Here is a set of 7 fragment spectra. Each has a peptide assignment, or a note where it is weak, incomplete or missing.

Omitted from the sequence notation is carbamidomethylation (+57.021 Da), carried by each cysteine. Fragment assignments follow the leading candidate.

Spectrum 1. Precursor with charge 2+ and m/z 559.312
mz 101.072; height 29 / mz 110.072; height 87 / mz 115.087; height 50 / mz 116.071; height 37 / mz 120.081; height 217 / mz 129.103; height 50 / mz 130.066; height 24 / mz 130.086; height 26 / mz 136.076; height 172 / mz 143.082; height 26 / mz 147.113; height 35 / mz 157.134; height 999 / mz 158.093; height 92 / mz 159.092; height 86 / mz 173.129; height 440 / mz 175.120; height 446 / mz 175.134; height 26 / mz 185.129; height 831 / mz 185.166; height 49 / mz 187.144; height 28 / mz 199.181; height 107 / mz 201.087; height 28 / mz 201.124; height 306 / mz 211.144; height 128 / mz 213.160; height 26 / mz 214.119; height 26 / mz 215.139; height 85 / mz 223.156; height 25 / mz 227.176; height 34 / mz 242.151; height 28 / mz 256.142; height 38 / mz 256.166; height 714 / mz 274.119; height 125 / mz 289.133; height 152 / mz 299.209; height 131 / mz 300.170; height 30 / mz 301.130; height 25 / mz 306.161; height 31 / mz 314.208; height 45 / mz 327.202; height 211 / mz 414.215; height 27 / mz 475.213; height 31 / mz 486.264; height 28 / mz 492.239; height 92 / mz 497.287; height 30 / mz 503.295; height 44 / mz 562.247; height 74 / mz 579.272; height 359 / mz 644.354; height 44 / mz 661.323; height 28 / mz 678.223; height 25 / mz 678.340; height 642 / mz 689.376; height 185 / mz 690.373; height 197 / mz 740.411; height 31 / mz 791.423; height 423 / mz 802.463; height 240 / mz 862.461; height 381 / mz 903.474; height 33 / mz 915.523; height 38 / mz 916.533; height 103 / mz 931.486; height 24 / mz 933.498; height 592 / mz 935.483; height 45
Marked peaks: 115.087 [int. AA-CO], 143.082 [int. AA], 157.134 [a2], 158.093 [y1-NH3], 159.092 [immonium W], 175.120 [y1], 185.129 [b2], 185.166 [int. IV-CO], 213.160 [int. IV], 256.166 [b3], 274.119 [int. SW], 289.133 [y2-NH3], 299.209 [a4], 306.161 [y2], 327.202 [b4], 475.213 [y3-NH3], 492.239 [y3], 562.247 [y4-NH3], 579.272 [y4], 678.340 [y5], 791.423 [y6], 862.461 [y7], 933.498 [y8]
Shortlist:
1. ALAAIVSWMR (almost certain)
Modified residues: none; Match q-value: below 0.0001

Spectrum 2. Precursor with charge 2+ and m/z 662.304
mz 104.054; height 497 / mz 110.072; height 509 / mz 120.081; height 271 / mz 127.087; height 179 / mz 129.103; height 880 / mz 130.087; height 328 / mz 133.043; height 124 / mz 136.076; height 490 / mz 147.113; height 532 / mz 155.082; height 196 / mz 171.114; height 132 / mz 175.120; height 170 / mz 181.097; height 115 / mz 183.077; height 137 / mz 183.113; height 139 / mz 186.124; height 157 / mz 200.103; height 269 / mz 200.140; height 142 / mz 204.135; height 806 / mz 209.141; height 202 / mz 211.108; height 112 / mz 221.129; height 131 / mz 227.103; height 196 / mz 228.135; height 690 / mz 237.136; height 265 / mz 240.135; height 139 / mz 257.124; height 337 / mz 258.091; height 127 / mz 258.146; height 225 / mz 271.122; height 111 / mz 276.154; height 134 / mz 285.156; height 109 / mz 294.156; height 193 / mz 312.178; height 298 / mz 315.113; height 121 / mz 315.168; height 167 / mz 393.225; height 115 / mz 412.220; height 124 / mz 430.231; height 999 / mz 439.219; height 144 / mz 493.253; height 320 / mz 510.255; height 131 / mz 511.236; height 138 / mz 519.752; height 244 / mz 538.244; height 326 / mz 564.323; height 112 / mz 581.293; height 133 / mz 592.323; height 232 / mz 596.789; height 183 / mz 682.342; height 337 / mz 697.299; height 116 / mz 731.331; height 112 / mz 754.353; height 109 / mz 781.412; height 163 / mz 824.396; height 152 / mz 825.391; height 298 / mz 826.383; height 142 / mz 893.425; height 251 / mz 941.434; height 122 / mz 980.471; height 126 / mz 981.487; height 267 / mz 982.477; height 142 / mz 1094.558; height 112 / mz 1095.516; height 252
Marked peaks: 104.054 [immonium M], 129.103 [y1-H2O], 130.087 [y1-NH3], 133.043 [immonium C(cam)], 136.076 [immonium Y], 147.113 [y1], 258.146 [y2-H2O], 276.154 [y2], 315.113 [int. GPC], 439.219 [y3], 510.255 [y4], 511.236 [y9-NH3++], 519.752 [y9++], 581.293 [y5], 596.789 [y11++], 682.342 [y6], 781.412 [y7], 941.434 [y8], 1095.516 [y10]
Shortlist:
1. MPGPCVTAAYEK (almost certain)
Modified residues: only the fixed ones; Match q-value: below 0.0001

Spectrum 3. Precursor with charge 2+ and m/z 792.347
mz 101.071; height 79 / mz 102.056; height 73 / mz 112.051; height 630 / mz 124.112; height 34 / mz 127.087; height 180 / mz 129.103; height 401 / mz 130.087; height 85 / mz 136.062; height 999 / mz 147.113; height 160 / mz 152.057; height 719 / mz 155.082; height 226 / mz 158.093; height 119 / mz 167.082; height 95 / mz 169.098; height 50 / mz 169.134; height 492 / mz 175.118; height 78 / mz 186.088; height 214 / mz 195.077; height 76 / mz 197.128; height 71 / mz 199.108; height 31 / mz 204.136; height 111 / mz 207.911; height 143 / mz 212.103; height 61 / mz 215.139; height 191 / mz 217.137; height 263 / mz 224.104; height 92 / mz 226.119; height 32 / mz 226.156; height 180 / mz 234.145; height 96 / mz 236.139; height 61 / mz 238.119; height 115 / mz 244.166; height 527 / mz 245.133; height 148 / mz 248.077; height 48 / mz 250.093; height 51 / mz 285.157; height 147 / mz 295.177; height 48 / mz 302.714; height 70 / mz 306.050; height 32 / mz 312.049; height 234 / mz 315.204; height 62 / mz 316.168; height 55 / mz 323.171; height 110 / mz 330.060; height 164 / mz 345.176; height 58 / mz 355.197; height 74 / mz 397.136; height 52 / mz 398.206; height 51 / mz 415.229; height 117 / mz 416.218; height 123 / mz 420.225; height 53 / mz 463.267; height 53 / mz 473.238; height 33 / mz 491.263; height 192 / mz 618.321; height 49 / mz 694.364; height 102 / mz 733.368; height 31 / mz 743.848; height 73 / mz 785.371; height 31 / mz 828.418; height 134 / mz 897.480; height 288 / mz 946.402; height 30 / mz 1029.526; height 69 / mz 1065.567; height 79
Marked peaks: 101.071 [immonium Q], 127.087 [a2], 129.103 [y1-H2O], 130.087 [y1-NH3], 147.113 [y1], 155.082 [b2], 226.156 [a3], 234.145 [y2], 236.139 [b3-H2O], 323.171 [b4-H3PO4], 345.176 [y3-NH3], 420.225 [b5-H3PO4], 473.238 [y4-NH3], 491.263 [b6-H3PO4], 618.321 [y5], 897.480 [y8-H3PO4], 1065.567 [y10-H3PO4]
Shortlist:
1. GPVS[Phospho]PAPS[Phospho]IQQQSK (almost certain)
Modified residues: phosphorylation on S4 and phosphorylation on S8; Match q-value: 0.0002

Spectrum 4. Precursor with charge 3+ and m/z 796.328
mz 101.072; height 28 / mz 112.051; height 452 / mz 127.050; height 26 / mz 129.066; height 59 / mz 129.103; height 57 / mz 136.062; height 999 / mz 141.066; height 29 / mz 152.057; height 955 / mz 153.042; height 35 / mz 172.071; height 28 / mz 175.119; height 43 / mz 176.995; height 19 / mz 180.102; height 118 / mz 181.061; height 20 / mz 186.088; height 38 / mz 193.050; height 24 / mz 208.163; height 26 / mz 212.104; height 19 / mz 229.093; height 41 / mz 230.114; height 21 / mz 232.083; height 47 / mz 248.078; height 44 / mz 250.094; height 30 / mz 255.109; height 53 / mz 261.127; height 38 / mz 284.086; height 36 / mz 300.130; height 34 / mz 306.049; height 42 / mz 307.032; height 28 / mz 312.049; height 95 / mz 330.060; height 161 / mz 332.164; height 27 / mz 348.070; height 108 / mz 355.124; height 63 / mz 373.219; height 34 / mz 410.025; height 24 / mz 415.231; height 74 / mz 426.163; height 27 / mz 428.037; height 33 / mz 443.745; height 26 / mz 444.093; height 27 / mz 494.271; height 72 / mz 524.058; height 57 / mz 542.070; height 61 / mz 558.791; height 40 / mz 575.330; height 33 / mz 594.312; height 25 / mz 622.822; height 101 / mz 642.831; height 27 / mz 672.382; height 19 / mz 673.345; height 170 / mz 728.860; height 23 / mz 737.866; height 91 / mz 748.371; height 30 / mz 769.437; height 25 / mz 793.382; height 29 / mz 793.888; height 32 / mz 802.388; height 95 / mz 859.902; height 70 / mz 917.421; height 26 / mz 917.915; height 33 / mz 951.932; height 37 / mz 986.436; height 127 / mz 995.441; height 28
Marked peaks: 101.072 [a2], 129.066 [b2], 175.119 [y1], 186.088 [b3], 212.104 [int. TGA-H2O], 229.093 [int. GGN], 230.114 [int. TGA], 300.130 [b4], 373.219 [y3], 415.231 [y8++], 443.745 [y9++], 494.271 [y10++], 558.791 [y11++], 594.312 [y12++], 622.822 [y13++], 673.345 [y14++], 728.860 [y15-H2O++], 737.866 [y15++], 793.382 [y16-H2O++], 793.888 [y16-H2O++ iso1], 802.388 [y16++], 859.902 [y17++], 917.421 [y18++], 917.915 [y18++ iso1], 951.932 [y19-H3PO4++], 995.441 [y20-H3PO4++]
Shortlist:
1. AGGNSS[Phospho]DDEETGAETGAGTARPTR (more likely than not)
2. AGGNS[Phospho]SDDEETGAETGAGTARPTR (less likely)

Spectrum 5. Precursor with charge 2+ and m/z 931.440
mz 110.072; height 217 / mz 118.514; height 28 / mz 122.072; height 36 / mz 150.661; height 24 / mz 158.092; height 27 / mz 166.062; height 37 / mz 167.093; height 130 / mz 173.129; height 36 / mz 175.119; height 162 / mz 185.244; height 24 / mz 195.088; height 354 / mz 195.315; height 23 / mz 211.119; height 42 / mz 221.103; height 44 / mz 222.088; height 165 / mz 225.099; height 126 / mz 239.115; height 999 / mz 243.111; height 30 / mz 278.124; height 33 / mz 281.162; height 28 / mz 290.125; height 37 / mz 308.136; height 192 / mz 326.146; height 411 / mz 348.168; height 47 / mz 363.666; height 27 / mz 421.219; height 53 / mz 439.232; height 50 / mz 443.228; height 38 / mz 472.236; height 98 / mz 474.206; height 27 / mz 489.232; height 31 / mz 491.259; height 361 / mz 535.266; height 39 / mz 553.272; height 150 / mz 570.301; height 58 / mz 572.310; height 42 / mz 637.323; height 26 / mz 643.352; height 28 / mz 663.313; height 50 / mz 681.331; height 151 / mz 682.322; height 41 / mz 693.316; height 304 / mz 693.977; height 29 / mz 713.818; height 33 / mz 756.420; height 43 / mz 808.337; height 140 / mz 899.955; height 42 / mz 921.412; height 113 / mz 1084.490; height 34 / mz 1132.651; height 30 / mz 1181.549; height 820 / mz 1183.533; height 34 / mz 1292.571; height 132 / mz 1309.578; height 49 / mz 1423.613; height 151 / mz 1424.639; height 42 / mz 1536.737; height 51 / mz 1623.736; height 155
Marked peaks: 110.072 [immonium H], 158.092 [y1-NH3], 175.119 [y1], 211.119 [a2], 221.103 [b2-H2O], 225.099 [int. HS], 239.115 [b2], 243.111 [int. NQ], 308.136 [b3-H2O], 326.146 [b3], 421.219 [b4-H2O], 439.232 [b4], 443.228 [int. SLNQ], 489.232 [int. PYLD], 491.259 [y4], 535.266 [b5-H2O], 553.272 [b5], 663.313 [b6-H2O], 681.331 [b6], 693.316 [y6], 808.337 [y7], 921.412 [y8], 1084.490 [y9], 1181.549 [y10], 1292.571 [y11-NH3], 1309.578 [y11], 1536.737 [y13], 1623.736 [y14]
Shortlist:
1. THSLNQPYLDSDTQSR (almost certain)
Modified residues: none; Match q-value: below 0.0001

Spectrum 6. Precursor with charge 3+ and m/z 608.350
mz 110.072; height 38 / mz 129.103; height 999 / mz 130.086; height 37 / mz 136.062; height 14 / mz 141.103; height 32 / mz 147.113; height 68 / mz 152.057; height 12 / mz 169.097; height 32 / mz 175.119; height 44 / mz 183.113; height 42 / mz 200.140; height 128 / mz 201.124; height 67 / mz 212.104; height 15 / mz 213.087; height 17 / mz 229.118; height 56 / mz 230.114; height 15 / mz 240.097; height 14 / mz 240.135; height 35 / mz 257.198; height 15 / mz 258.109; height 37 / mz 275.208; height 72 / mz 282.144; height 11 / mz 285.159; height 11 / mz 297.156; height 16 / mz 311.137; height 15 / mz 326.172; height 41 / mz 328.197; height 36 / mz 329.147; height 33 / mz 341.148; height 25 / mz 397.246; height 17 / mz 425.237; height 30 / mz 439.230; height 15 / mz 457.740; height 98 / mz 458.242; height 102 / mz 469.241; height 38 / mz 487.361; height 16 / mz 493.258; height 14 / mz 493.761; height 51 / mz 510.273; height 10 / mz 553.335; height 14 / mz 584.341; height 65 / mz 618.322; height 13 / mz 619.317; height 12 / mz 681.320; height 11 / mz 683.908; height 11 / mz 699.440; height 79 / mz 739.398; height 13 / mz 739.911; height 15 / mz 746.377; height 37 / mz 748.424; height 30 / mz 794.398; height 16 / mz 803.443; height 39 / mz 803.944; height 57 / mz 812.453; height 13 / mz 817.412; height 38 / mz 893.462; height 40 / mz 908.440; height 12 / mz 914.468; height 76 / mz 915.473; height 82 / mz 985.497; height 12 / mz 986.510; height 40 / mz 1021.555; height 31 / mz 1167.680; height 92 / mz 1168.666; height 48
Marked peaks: -
Shortlist: unassigned

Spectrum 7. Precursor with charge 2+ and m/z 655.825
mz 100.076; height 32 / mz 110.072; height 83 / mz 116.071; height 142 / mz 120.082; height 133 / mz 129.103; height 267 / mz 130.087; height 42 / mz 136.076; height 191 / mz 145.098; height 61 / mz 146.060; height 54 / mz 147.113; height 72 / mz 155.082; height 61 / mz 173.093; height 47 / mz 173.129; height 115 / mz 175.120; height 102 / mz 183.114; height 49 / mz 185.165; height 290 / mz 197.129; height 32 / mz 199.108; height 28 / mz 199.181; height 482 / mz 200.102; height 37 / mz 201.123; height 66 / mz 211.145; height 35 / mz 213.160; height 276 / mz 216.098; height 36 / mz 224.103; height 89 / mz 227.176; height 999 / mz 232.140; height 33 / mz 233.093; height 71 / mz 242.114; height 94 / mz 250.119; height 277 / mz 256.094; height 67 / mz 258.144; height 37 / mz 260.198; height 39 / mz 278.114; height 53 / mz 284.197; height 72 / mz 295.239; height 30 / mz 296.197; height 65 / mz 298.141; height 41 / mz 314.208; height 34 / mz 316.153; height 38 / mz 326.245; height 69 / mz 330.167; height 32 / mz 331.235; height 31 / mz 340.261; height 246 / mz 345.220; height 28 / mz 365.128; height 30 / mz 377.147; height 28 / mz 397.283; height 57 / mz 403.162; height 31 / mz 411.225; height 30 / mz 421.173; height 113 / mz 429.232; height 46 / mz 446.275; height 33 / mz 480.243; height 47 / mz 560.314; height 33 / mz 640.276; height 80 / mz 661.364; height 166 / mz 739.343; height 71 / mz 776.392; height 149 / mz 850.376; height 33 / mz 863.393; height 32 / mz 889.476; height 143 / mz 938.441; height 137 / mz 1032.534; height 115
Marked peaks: 120.082 [immonium F], 129.103 [y1-H2O], 130.087 [y1-NH3], 145.098 [a2], 147.113 [y1], 155.082 [b2-H2O], 173.093 [b2], 242.114 [b3-H2O], 258.144 [y2-H2O], 480.243 [y4], 640.276 [y5], 739.343 [y6], 850.376 [y7-NH3], 938.441 [y8]
Shortlist:
1. ATSIAQVCGFEK (highly likely)
Modified residues: only the fixed ones; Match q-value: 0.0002

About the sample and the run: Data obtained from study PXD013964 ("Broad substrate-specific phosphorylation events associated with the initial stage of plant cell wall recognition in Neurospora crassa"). Biological source: Neurospora crassa. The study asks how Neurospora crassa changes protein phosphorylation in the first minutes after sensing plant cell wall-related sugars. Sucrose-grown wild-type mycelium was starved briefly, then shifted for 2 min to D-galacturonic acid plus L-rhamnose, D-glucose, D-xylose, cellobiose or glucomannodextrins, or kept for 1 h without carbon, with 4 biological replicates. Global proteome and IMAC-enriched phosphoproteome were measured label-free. Protein cleavage by trypsin. Spectrometer: Q Exactive.